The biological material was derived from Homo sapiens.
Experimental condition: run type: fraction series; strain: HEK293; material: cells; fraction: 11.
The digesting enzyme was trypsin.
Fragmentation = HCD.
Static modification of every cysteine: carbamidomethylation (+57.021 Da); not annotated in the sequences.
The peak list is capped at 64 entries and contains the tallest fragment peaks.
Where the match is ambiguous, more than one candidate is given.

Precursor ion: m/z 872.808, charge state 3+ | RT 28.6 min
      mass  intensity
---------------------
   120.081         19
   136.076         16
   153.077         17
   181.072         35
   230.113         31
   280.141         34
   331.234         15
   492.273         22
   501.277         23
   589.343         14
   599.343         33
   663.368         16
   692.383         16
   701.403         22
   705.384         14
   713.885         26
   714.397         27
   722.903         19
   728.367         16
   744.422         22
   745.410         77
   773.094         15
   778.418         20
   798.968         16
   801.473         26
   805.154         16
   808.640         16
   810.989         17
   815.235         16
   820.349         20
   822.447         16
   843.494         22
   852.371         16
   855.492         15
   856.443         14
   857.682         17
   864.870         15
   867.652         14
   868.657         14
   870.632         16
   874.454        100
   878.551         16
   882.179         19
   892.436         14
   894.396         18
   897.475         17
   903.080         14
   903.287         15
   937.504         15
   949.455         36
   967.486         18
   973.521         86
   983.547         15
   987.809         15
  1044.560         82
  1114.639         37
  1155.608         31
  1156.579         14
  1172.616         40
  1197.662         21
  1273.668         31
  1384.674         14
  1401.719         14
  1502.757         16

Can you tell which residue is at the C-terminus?
K (lysine).

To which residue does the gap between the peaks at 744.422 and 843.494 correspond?
The difference is 99.072, which corresponds to valine (V), residue mass 99.068.

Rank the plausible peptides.
- [Carbamyl]-HVITLHVSALTQTQAVEGEIDLAK 0.99

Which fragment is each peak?
a1 153.08, b1 181.07, int TQ 230.11, b2 280.14, y3 331.23, b9-H2O++ 492.27, b9++ 501.28, b5-H2O 589.34, b11-H2O++ 599.34, b12-H2O++ 663.37, b13++ 722.90, b6 744.42, y7 745.41, b14-NH3++ 778.42, b15++ 822.45, b7 843.49, y8-H2O 856.44, y8 874.45, y9 973.52, b9-H2O 983.55, y10 1044.56, b10 1114.64, y11 1172.62, b11-H2O 1197.66, y12 1273.67, y13 1401.72, y14 1502.76